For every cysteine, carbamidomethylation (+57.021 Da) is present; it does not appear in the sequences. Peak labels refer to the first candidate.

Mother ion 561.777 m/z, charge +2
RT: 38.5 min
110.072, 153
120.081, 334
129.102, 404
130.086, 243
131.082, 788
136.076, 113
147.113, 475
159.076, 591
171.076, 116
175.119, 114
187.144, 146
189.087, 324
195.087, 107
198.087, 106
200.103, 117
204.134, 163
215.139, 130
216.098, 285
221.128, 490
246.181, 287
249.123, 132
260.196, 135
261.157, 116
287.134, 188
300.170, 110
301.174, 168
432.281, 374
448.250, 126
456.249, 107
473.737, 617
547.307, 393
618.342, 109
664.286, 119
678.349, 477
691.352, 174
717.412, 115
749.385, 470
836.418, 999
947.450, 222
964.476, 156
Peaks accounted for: {"y1-H2O": 129.10, "y1-NH3": 130.09, "a2": 131.08, "y1": 147.11, "b2": 159.08, "internal QS-H2O": 198.09, "internal AQ": 200.10, "internal QS": 216.10, "y2": 246.18, "b3": 287.13, "y4": 432.28, "y9-H2O 2+": 473.74, "y5": 547.31, "y6": 678.35, "y7": 749.39, "y8": 836.42, "y9-NH3": 947.45, "y9": 964.48}
Peptide matches:
- SAQSAMDSVVK [almost certain]
Molecular formula: C45H79N13O18S
Intensity explained: 67%
Backbone bonds with an ion: 8 of 10
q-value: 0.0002
Precursor neutral mass: 1121.539 Da
Stretches of unproven order: S1-A2, S8-V9

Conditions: The origin of the sample is Phaffia rhodozyma. Experimental condition: strain: CBS 6938; material: cells; time: 12 h culture; extract: K-ε-GG ubiquitin remnant peptide enrichment. The peptides result from digestion with trypsin. Peptides were fragmented with HCD and the spectra were recorded on Q Exactive HF-X.